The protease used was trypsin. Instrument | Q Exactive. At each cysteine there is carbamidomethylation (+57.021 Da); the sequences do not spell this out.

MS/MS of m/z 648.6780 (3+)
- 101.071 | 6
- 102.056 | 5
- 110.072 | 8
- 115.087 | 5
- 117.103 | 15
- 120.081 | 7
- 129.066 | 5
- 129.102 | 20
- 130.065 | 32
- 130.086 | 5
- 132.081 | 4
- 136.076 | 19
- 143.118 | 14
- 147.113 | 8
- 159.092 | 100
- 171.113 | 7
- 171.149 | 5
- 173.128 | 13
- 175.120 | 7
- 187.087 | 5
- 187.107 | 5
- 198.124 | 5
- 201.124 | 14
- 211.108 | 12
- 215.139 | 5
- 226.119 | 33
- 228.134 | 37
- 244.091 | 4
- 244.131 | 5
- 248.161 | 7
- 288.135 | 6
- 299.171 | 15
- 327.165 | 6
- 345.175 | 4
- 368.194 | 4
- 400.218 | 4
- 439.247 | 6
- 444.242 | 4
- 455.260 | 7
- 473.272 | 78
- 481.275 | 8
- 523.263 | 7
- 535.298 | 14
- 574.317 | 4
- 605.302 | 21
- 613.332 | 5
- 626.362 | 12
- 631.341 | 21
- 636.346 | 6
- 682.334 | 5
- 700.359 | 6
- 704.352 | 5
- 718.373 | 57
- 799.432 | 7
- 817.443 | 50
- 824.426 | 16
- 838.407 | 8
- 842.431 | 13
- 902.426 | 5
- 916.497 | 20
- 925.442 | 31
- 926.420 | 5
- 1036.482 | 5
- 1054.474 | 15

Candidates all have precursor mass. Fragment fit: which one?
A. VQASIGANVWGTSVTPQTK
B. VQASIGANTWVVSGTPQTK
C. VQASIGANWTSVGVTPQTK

B fits best.

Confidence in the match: very strong
Interpreted peaks:
101.071: Imm-Q
129.066: internal-GA
129.102: y1-18
130.086: y1-17
143.118: internal-IG-28
147.113: y1
159.092: Imm-W
171.113: internal-IG
173.128: internal-SI-28
187.107: internal-VS
198.124: internal-PQ-28
201.124: internal-SI
211.108: b2-17
226.119: internal-PQ
228.134: b2
244.131: internal-VSG
248.161: y2
288.135: internal-TW
299.171: b3
327.165: internal-TPQ
345.175: internal-VSGT
368.194: b4-18
400.218: y8-18^2
455.260: y4-18
473.272: y4
481.275: b5-18
574.317: y5
613.332: y6-18
631.341: y6
700.359: y7-18
718.373: y7
799.432: y8-18
817.443: y8
824.426: b9-18
842.431: b9